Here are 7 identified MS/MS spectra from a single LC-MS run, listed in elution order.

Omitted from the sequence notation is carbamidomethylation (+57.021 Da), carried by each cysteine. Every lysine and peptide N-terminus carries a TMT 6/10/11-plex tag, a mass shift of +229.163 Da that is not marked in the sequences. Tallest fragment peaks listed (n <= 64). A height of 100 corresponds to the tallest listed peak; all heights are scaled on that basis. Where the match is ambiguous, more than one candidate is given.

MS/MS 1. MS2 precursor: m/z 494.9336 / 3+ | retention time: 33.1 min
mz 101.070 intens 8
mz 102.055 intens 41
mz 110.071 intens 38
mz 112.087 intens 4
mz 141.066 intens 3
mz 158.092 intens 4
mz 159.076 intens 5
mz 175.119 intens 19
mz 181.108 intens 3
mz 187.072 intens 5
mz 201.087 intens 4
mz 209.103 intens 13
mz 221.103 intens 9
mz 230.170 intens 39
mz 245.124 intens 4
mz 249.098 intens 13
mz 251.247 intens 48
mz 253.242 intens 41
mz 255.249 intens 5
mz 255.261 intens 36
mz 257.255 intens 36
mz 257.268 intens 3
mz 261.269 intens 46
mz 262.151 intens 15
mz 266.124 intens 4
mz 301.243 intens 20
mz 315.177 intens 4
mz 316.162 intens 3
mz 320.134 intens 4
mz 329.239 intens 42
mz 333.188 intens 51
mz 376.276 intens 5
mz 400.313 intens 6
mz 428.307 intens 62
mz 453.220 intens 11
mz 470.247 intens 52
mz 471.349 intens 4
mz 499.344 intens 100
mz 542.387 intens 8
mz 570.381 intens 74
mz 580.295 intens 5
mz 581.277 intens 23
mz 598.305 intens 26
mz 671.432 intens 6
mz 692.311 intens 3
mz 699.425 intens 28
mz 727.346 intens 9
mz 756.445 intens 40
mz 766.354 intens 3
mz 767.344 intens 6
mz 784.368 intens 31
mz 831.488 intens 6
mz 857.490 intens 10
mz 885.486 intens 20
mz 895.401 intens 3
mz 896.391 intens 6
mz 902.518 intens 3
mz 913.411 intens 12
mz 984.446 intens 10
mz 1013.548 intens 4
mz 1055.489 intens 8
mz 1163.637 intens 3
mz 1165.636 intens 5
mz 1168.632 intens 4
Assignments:
* 101.07 = Imm-Q
* 102.06 = Imm-E
* 110.07 = Imm-H
* 112.09 = Imm-R-NH3
* 141.07 = internal AS-H2O
* 158.09 = y1-NH3
* 159.08 = internal AS
* 175.12 = y1
* 181.11 = internal HA-CO
* 187.07 = internal EG
* 201.09 = internal AE
* 209.10 = internal HA
* 230.17 = tag ion
* 245.12 = y2-NH3
* 262.15 = y2
* 266.12 = internal QH
* 301.24 = a1
* 315.18 = y3-H2O
* 316.16 = y3-NH3
* 329.24 = b1
* 333.19 = y3
* 400.31 = a2
* 428.31 = b2
* 453.22 = y4-NH3
* 470.25 = y4
* 471.35 = a3
* 499.34 = b3
* 542.39 = a4
* 570.38 = b4
* 580.30 = y5-H2O
* 581.28 = y5-NH3
* 598.31 = y5
* 671.43 = a5
* 699.43 = b5
* 727.35 = y6
* 756.45 = b6
* 766.35 = y7-H2O
* 767.34 = y7-NH3
* 784.37 = y7
* 857.49 = a7
* 885.49 = b7
* 895.40 = y8-H2O
* 896.39 = y8-NH3
* 913.41 = y8
* 984.45 = y9
* 1013.55 = b8
* 1055.49 = y10
Putative peptide: VVAAEGEQHASR (99%)
Mass error: +0.0 ppm
Bonds covered: 11 of 11
Protein: Erythrocyte band 7 integral membrane protein (MGAL_10B051408, A0A8B6EXJ6)
Position in protein: 210-221
Neutral mass: 1481.779 Da
Order taken from the database: none

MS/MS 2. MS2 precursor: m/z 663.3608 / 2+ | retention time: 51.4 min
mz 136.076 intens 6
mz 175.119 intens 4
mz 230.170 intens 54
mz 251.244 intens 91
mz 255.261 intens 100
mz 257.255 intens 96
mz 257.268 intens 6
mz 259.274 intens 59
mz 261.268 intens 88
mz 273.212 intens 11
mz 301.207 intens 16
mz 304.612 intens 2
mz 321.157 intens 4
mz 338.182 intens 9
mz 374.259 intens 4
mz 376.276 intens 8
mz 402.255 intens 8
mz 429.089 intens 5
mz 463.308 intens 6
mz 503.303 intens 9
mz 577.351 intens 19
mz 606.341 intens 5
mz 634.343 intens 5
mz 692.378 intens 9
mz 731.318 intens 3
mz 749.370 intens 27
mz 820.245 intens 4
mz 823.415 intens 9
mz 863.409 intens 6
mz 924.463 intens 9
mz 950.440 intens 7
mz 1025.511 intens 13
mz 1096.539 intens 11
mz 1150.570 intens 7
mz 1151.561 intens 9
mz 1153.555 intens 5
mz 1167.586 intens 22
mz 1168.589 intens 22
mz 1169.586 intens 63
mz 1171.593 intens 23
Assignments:
* 230.17 = tag ion
* 273.21 = a1
* 301.21 = b1
* 338.18 = y4-NH3++
* 374.26 = a2
* 376.28 = y1
* 402.26 = b2
* 463.31 = y2
* 503.30 = b3
* 577.35 = y3
* 634.34 = b4
* 692.38 = y4
* 749.37 = b5
* 823.42 = y5
* 863.41 = b6
* 924.46 = y6
* 950.44 = b7
* 1025.51 = y7
Putative peptide: ATTMDNSK (99%)
Mass error: +0.6 ppm
Bonds covered: 7 of 7
Neutral mass: 1324.707 Da
Order taken from the database: none

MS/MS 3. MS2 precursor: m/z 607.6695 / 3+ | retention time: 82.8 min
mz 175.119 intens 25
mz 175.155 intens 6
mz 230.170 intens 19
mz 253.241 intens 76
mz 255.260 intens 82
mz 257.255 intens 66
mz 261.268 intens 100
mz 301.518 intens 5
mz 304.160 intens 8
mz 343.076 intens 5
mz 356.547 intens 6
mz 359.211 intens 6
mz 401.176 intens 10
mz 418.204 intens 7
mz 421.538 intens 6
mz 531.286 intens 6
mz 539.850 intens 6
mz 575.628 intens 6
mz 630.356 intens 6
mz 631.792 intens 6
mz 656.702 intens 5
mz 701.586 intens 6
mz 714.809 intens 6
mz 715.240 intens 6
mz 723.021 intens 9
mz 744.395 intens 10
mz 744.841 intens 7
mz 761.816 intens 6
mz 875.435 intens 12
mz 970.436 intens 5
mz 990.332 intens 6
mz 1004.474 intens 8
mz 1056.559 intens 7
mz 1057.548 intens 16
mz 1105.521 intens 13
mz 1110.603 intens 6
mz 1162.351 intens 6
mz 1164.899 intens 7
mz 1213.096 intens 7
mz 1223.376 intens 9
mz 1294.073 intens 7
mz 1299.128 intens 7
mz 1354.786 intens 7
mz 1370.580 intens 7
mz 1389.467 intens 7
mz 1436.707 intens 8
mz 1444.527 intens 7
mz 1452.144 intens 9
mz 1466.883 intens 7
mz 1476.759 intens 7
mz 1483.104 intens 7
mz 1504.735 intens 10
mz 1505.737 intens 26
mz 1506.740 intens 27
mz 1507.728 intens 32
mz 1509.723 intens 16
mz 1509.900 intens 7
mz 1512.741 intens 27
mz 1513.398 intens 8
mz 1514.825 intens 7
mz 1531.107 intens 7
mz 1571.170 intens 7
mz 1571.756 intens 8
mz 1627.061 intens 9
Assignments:
* 175.12 = y1
* 230.17 = tag ion
* 304.16 = y2
* 359.21 = b1
* 401.18 = y3-NH3
* 418.20 = y3
* 531.29 = y4
* 630.36 = y5
* 744.40 = y6
* 875.44 = y7
* 1004.47 = y8
* 1105.52 = y9
Putative peptide: EKTEMNVLNER (90%)
Mass error: -0.1 ppm
Bonds covered: 10 of 10
Protein: Uncharacterized protein (MGAL_10B077567, A0A8B6HIW0)
Position in protein: 81-91
Neutral mass: 1819.987 Da
Order taken from the database: none

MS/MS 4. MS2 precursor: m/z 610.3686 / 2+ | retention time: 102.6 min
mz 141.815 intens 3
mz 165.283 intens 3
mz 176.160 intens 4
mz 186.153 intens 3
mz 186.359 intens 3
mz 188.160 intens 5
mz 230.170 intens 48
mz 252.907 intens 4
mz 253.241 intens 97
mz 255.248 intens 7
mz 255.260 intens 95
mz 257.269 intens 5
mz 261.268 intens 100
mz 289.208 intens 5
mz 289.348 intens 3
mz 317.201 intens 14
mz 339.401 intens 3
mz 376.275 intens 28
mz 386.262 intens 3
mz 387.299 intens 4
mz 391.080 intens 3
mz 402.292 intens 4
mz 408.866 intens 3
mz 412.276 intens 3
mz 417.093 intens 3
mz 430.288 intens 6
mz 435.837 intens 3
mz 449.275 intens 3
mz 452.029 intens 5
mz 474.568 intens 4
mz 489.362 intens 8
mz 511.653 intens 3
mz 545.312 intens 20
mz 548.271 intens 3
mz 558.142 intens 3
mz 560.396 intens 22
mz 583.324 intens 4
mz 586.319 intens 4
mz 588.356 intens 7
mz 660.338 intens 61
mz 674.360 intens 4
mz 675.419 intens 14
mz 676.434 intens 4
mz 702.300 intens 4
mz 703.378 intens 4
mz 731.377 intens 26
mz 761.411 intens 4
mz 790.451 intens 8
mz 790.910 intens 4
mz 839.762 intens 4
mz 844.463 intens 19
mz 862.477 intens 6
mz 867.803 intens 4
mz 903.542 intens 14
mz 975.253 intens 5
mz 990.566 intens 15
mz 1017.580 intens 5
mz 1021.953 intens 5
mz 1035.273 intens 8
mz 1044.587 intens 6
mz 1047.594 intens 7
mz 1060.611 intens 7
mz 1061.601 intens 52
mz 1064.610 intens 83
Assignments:
* 230.17 = tag ion
* 289.21 = a1
* 317.20 = b1
* 376.28 = y1
* 402.29 = a2
* 412.28 = b2-H2O
* 430.29 = b2
* 489.36 = y2
* 545.31 = b3
* 560.40 = y3
* 660.34 = b4
* 675.42 = y4
* 703.38 = a5
* 731.38 = b5
* 790.45 = y5
* 844.46 = b6
* 903.54 = y6
Putative peptide: SIDDALK (99%)
Mass error: +0.1 ppm
Bonds covered: 6 of 6
Protein: Mutator-like transposase domain-containing protein (MGAL_10B016547, A0A8B6EPZ5)
Position in protein: 16-22
Neutral mass: 1218.723 Da
Order taken from the database: none

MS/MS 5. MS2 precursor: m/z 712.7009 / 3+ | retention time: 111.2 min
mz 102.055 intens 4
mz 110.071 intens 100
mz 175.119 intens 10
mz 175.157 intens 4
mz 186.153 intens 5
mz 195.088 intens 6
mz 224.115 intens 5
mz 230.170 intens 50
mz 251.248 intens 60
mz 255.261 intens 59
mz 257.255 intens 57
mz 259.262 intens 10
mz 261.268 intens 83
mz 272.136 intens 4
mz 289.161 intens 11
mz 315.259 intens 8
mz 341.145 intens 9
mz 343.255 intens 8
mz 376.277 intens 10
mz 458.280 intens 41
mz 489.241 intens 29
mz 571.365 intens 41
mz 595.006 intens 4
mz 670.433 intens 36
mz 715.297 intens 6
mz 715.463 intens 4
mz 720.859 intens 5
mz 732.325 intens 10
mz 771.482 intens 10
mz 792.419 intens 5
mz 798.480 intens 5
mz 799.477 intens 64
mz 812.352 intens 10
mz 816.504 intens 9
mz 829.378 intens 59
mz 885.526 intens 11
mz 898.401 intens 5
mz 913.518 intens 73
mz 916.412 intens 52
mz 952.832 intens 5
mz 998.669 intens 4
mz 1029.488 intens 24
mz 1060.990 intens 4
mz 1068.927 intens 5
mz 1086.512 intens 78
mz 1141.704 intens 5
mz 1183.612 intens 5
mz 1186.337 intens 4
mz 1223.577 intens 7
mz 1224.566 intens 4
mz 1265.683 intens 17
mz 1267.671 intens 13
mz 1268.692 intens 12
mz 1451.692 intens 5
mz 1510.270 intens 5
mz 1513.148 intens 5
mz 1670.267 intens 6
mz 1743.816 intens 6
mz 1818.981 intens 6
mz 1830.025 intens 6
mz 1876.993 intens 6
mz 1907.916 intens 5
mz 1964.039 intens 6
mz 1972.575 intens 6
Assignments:
* 102.06 = Imm-E
* 110.07 = Imm-H
* 175.12 = y1
* 195.09 = internal HG
* 230.17 = tag ion
* 272.14 = y2-NH3
* 289.16 = y2
* 315.26 = a1
* 341.15 = internal PQD
* 343.26 = b1
* 458.28 = b2
* 489.24 = y4
* 571.37 = b3
* 670.43 = b4
* 715.30 = y6-NH3
* 732.33 = y6
* 771.48 = a5
* 799.48 = b5
* 812.35 = y7-NH3
* 829.38 = y7
* 885.53 = a6
* 898.40 = y8-H2O
* 913.52 = b6
* 916.41 = y8
* 1029.49 = y9
* 1086.51 = y10
* 1223.58 = y11
Putative peptide: IDIVENHGLSPQDAENR (99%)
Mass error: -0.1 ppm
Bonds covered: 14 of 16
Protein: EF-hand domain-containing protein (MGAL_10B021726, A0A8B6FAA7)
Position in protein: 1087-1103
Neutral mass: 2135.081 Da
Order taken from the database: Q12-D13, A14-E15

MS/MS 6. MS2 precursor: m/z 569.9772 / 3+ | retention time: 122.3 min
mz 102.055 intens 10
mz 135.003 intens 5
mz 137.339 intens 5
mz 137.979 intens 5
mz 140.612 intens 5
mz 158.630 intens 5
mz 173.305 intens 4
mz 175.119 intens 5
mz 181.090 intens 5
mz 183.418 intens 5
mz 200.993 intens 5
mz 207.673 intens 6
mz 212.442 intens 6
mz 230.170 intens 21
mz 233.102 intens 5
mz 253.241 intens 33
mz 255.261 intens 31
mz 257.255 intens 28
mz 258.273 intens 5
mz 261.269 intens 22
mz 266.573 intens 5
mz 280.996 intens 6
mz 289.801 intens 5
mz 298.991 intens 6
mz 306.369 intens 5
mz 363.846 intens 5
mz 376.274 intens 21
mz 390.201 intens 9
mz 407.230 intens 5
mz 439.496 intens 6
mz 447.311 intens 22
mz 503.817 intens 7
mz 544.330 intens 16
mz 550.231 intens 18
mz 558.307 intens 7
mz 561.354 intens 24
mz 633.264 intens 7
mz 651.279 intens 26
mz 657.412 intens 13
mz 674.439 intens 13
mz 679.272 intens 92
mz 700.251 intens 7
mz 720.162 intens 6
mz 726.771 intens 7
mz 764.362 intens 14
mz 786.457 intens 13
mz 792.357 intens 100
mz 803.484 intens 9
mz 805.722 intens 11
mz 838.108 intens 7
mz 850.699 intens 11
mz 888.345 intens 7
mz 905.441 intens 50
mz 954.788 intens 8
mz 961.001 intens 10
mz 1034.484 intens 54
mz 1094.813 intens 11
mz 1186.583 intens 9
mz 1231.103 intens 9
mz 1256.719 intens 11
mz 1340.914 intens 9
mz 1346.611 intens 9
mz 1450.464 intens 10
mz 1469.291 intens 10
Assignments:
* 102.06 = Imm-E
* 230.17 = tag ion
* 376.27 = y1
* 390.20 = b1
* 447.31 = y2
* 544.33 = y3-NH3
* 550.23 = b2
* 561.35 = y3
* 651.28 = a3
* 657.41 = y4-NH3
* 674.44 = y4
* 679.27 = b3
* 764.36 = a4
* 786.46 = y5-NH3
* 792.36 = b4
* 803.48 = y5
* 905.44 = b5
* 1034.48 = b6
Putative peptide: CCEIIELNAK (99%)
Mass error: -0.2 ppm
Bonds covered: 9 of 9
Protein: Mitochondria-eating protein (MGAL_10B062351, A0A8B6E895)
Position in protein: 40-49
Neutral mass: 1706.910 Da
Order taken from the database: none

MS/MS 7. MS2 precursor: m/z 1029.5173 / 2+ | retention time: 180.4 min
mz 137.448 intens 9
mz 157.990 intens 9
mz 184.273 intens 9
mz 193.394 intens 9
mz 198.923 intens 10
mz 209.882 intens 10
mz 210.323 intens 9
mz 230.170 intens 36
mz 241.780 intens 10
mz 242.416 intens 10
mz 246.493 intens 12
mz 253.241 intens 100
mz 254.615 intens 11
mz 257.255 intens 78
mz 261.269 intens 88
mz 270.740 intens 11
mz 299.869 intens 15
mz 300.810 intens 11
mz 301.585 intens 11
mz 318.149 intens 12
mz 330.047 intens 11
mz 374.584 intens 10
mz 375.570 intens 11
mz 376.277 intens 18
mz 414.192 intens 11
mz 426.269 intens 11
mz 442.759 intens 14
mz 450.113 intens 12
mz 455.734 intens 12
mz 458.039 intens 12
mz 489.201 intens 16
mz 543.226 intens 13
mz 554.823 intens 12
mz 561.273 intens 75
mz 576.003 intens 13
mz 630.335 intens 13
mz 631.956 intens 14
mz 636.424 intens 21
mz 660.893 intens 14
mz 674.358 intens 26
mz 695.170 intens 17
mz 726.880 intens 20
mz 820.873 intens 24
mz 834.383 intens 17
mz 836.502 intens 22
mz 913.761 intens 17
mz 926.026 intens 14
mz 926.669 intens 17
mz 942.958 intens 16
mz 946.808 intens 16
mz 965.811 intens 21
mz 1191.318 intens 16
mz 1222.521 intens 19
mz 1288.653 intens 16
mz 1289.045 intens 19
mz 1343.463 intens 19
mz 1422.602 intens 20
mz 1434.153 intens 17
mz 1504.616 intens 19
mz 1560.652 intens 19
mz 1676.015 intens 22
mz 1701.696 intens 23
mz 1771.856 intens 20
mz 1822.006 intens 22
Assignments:
* 230.17 = tag ion
* 376.28 = y1
* 561.27 = b3
* 636.42 = y3
* 674.36 = b4
* 834.38 = b5
* 836.50 = y5
* 1222.52 = b8
* 1422.60 = b10
Putative peptide: TDDICSWDAEFLK (98%)
Mass error: +0.9 ppm
Bonds covered: 6 of 12
Protein: S-phase kinase-associated protein 1 (MGAL_10B091000, A0A8B6F7R2)
Position in protein: 81-93
Neutral mass: 2057.020 Da
Order taken from the database: T1-D3, S6-D8, A9-E10, F11-L12

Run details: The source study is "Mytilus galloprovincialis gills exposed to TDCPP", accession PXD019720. The origin of the sample is Mytilus galloprovincialis. Recorded for this sample: run type: fraction series; material: gills; mixed conditions: control, solvent control (acetone) and TDCPP 10 µg/L at 7 and 28 days; extract: high pH reversed-phase peptide fraction; fraction: fraction 4. Protease used: trypsin. Measurements were performed with LTQ Orbitrap Elite as the instrument.